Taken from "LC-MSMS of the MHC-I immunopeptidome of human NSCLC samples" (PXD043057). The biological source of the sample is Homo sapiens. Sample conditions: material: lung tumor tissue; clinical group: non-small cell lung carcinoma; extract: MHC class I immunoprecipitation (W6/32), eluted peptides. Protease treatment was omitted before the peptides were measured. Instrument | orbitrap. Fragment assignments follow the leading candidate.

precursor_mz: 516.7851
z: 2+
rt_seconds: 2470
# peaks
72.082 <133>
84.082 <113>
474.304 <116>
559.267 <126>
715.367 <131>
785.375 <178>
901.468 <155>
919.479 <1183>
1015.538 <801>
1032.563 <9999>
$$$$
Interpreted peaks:
- y4+, 474.304
- b5+, 559.267
- b6+, 715.367
- b8+, 901.468
- b7-NH3+, 785.375
- prec+, 1032.563
- immonium V, 72.082
First choice: RVMGDRSVL
Conf.: very likely
Runners-up: none in contention
Mass error: +1.0 ppm; Matched intensity: 84%; Backbone bonds with an ion: 3 of 8; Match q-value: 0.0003; Measured neutral mass: 1031.556 Da